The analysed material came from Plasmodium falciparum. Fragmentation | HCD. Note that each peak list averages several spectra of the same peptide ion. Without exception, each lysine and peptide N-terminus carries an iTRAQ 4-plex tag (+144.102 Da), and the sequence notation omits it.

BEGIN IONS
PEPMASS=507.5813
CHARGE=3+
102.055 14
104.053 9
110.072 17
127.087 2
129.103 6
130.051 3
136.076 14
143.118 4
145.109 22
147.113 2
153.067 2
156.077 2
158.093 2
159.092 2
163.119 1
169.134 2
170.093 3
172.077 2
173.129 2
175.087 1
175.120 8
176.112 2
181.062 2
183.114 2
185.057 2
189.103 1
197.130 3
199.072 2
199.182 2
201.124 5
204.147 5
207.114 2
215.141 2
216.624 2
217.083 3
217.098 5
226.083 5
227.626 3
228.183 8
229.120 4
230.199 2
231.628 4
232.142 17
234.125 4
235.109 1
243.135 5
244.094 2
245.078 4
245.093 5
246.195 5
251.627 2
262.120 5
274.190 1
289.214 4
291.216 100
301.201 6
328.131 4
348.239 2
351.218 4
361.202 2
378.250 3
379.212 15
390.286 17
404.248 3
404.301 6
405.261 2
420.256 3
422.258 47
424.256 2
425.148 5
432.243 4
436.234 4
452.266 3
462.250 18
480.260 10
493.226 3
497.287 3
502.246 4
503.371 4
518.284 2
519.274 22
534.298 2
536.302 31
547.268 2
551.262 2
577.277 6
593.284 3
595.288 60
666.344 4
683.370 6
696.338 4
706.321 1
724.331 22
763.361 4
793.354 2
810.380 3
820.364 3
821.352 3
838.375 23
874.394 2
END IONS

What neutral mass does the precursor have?
1519.722 Da. Working: subtract the proton mass 1.00728 from the m/z, then multiply by 3.

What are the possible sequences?
SFTDENFNMK [0.99]

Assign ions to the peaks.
{"E immonium": 102.055, "M immonium": 104.053, "intact tag": 145.109, "int. TD-H2O": 199.072, "a1": 204.147, "int. TD": 217.083, "int. EN-H2O": 226.083, "b1": 232.142, "int. NF-CO": 234.125, "int. EN": 244.094, "int. DE": 245.078, "int. NF": 262.120, "y1-NH3": 274.190, "y1": 291.216, "a2": 351.218, "b2-H2O": 361.202, "b2": 379.212, "y2-H2O": 404.248, "y2": 422.258, "a3": 452.266, "b3-H2O": 462.250, "b3": 480.260, "y3-H2O": 518.284, "y3-NH3": 519.274, "y3": 536.302, "b4-H2O": 577.277, "b4": 595.288, "y4-NH3": 666.344, "y4": 683.370, "a5": 696.338, "b5-H2O": 706.321, "b5": 724.331, "a6": 810.380, "b6-H2O": 820.364, "b6-NH3": 821.352, "b6": 838.375}